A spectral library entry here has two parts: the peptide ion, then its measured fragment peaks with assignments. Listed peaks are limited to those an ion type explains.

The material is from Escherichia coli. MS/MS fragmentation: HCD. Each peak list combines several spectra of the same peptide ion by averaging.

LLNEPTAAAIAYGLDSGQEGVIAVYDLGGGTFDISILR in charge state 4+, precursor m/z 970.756
288.203 : 0.145 "y2", 341.220 : 0.120 "b3",
419.229 : 0.120 "int(AIAY)", 470.263 : 0.146 "b4",
488.319 : 0.297 "y4", 601.403 : 0.250 "y5",
716.435 : 0.174 "y6", 810.437 : 0.140 "b8",
863.498 : 0.269 "y7", 881.474 : 0.359 "b9",
964.549 : 0.159 "y8", 977.524 : 0.105 "b10-NH3",
994.558 : 0.240 "b10", 1021.571 : 0.279 "y9",
1065.596 : 0.238 "b11", 1078.593 : 0.521 "y10",
1117.599 : 0.139 "y11-H2O", 1135.615 : 1.000 "y11",
1228.655 : 0.113 "b12", 1248.703 : 0.236 "y12",
1285.678 : 0.118 "b13", 1363.724 : 0.257 "y13",
1526.793 : 0.378 "y14", 1625.853 : 0.121 "y15",
1696.885 : 0.143 "y16", 1697.890 : 0.165 "y16 13C"
Confidence: almost certain

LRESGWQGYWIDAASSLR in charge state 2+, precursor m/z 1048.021
158.092 : 0.034 "y1-NH3", 159.091 : 0.042 "imm(W)",
175.118 : 0.265 "y1", 186.087 : 0.054 "int(QG)",
201.123 : 0.028 "int(SL)", 253.165 : 0.101 "b2-NH3",
270.192 : 0.048 "b2", 271.175 : 0.039 "y2-NH3",
288.203 : 0.054 "y2", 349.150 : 0.048 "int(QGY)",
358.208 : 0.033 "y3-NH3", 375.234 : 0.029 "y3",
399.235 : 0.046 "b3", 445.239 : 0.036 "y4-NH3",
462.267 : 0.041 "y4", 486.267 : 0.024 "b4",
533.303 : 0.039 "y5", 604.341 : 1.000 "y6",
702.336 : 0.030 "y7-NH3", 712.337 : 0.028 "b6-NH3",
719.367 : 0.093 "y7", 729.362 : 0.040 "b6",
832.449 : 0.060 "y8", 840.400 : 0.025 "b7-NH3",
857.416 : 0.054 "b7", 858.431 : 0.023 "b7 13C",
914.452 : 0.032 "b8", 982.970 : 0.033 "y17-NH3(2+)",
1018.527 : 0.110 "y9", 1039.021 : 0.257 "precursor-H2O(2+)",
1077.506 : 0.068 "b9", 1181.602 : 0.042 "y10",
1238.618 : 0.146 "y11", 1263.600 : 0.048 "b10",
1348.682 : 0.036 "a11", 1349.654 : 0.040 "y12-NH3",
1366.681 : 0.069 "y12", 1376.680 : 0.056 "b11",
1491.699 : 0.633 "b12", 1552.752 : 0.028 "y13",
1562.740 : 0.031 "b13", 1609.761 : 0.038 "y14",
1633.773 : 0.043 "b14", 1696.810 : 0.052 "y15",
1720.806 : 0.023 "b15", 1807.851 : 0.033 "b16",
1825.854 : 0.065 "y16", 1892.929 : 0.041 "a17",
1920.928 : 0.064 "b17"
Confidence: almost certain

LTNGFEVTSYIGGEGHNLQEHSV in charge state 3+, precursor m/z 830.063
172.073 : 0.283 "int(NG)", 177.104 : 0.193 "int(GF-CO)",
187.146 : 0.675 "a2", 197.130 : 0.297 "b2-H2O",
201.125 : 0.186 "int(VT)", 205.099 : 0.188 "int(GF)",
205.119 : 0.100 "y2", 215.141 : 0.458 "b2",
216.100 : 0.282 "int(TN)", 225.099 : 0.118 "int(HS)",
242.151 : 0.107 "int(LQ)", 251.102 : 0.101 "int(SY)",
273.121 : 0.254 "int(TNG)", 277.121 : 0.198 "int(FE)",
301.189 : 0.199 "a3", 311.174 : 0.228 "b3-H2O",
319.142 : 0.399 "int(NGF)", 324.168 : 0.162 "y3-H2O",
334.142 : 0.398 "int(GFE)", 342.180 : 0.405 "y3",
352.153 : 0.142 "int(TSY)", 386.207 : 0.153 "b4",
448.185 : 0.250 "int(NGFE)", 471.223 : 0.162 "y4",
599.282 : 0.142 "y5", 632.292 : 0.154 "y12(2+)",
688.834 : 0.142 "y13(2+)", 712.366 : 0.181 "y6",
813.880 : 0.100 "y15(2+)", 963.466 : 0.183 "y8",
978.464 : 0.152 "y18(2+)", 1020.490 : 0.341 "y9",
1206.557 : 0.237 "y11", 1246.558 : 0.171 "y12-NH3",
1263.583 : 1.000 "y12", 1376.662 : 0.379 "y13",
1727.812 : 0.202 "y16"
Confidence: almost certain